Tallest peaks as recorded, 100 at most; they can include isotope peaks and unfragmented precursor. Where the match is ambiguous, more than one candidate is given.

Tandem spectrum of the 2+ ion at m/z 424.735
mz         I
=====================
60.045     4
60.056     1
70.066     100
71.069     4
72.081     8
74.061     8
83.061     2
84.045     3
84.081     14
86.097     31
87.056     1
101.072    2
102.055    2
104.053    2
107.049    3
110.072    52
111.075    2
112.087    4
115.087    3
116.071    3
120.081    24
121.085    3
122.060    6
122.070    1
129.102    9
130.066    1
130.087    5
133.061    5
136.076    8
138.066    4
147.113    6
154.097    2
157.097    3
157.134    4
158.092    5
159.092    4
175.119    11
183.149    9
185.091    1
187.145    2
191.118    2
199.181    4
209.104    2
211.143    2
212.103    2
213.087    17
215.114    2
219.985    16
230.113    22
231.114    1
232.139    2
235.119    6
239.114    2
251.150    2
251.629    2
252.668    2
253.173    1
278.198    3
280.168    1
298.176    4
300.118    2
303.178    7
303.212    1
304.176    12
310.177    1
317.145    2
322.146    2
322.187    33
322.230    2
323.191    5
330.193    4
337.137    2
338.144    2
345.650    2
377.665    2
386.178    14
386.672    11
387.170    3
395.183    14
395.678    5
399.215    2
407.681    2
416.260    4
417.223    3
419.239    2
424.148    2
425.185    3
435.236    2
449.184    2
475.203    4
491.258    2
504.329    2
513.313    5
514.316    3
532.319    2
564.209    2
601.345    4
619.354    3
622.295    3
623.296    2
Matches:
#1 QTSPIFR, 60%
Peak assignments:
immonium S 60.05
immonium P 70.07
immonium P iso1 71.07
immonium T 74.06
immonium Q-NH3 84.05
immonium L/I 86.10
a1 101.07
immonium R-NH3 112.09
immonium F 120.08
immonium F iso1 121.09
int. SP-CO 157.10
y1-NH3 158.09
y1 175.12
int. PI-CO 183.15
int. SP 185.09
int. PI 211.14
b2-H2O 212.10
b2-NH3 213.09
b2 230.11
b2 iso1 231.11
int. SPI 298.18
b3-NH3 300.12
y2-H2O 304.18
y5(2+) 310.18
b3 317.15
y2 322.19
y2 iso1 323.19
y4-H2O 514.32
y4 532.32
y5-H2O 601.35
y5 619.35

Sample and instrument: The sample material stems from Saccharomyces cerevisiae. The sample: strain: BY4741; material: anti-HA immunoprecipitate of cell lysate; genotype: rub1 deletion expressing HA-tagged P. falciparum NEDD8; treatment: anti-HA immunoprecipitation; medium: YPD; extract: in-gel tryptic digest. Enzyme: trypsin. Fragmentation by HCD; spectra measured on Q Exactive HF.